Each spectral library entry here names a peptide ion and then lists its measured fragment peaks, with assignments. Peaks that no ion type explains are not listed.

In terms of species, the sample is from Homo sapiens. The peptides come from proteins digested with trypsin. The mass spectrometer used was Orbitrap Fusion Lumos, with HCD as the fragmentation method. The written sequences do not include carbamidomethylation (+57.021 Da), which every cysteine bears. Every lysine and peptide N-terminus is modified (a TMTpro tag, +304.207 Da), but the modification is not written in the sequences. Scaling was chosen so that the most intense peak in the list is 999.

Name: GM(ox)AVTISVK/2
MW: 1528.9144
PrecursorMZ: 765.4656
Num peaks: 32
305.2144 33 tag ion
362.2361 33 b1
445.2733 20 b2-CH4SO
451.3203 151 y1
509.2716 24 b2
516.3105 35 b3-CH4SO
550.3890 61 y2
580.3088 42 b3
615.3789 67 b4-CH4SO
637.4208 158 y3
651.3825 13 a4
679.3771 68 b4
716.4266 58 b5-CH4SO
733.4657 999 prec-CH4SO^2
750.5045 58 y4
756.4581 19 prec-H2O^2
762.4145 11 b5-H2O
780.4247 47 b5
829.5107 61 b6-CH4SO
834.5262 13 y5-NH3
851.5522 120 y5
875.4982 21 b6-H2O
893.5089 45 b6
916.5421 48 b7-CH4SO
950.6205 40 y6
962.5294 13 b7-H2O
980.5403 35 b7
1015.6107 26 b8-CH4SO
1021.6577 37 y7
1061.5983 25 b8-H2O
1079.6090 16 b8
1104.6930 15 y8-CH4SO
Posterior probability: 99%

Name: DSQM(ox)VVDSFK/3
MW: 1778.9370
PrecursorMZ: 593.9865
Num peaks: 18
120.0808 105 immonium F
305.2142 83 tag ion
420.2415 143 b1
451.3201 900 y1
507.2738 106 b2
598.3885 373 y2
607.3372 51 a3
617.3212 75 b3-H2O
635.3322 999 b3
685.4201 399 y3
718.3695 146 b4-CH4SO
782.3675 874 b4
782.4344 92 y4-H2O
800.4474 770 y4
817.4364 67 b5-CH4SO
853.4398 69 a5
881.4357 311 b5
899.5154 254 y5
Posterior probability: 99%

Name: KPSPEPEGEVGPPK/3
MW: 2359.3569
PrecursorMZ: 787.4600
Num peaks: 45
199.1072 36 internal PE-CO
227.1023 74 internal PE
274.6897 70 y2^2
305.2142 150 tag ion
323.2168 237 y3^2
369.2621 222 b1^2
411.1871 37 internal PSPE
413.1663 119 internal EPEG
451.3201 215 y1
461.3043 142 b3^2
512.2337 48 internal PEGEV
548.3729 463 y2
574.3522 570 b5^2
607.3407 80 y9^2
622.8778 34 b6^2
623.3803 35 b6^2 iso1
645.4258 750 y3
687.3995 175 b7^2
702.4470 999 y4
709.5229 69 a1
715.9114 118 b8^2
737.5170 598 b1
771.4277 43 b9-H2O^2
780.4315 584 b9^2
780.9329 610 b9^2 iso1
781.7910 87 prec-NH3^3
801.5154 240 y5
812.4297 78 y13^2
829.9655 207 b10^2
858.4764 245 b11^2
921.6028 90 b3
930.5574 44 y6
987.5745 172 y7
1116.6229 53 y8
1119.7031 56 a5
1147.6957 230 b5
1213.6719 257 y9
1439.7649 42 y11
1559.8499 86 b9
1623.8545 150 y13
1624.8577 212 y13 iso1
1658.9203 49 b10
1659.9249 66 b10 iso1
1715.9440 59 b11
1716.9456 93 b11 iso1
Posterior probability: 99%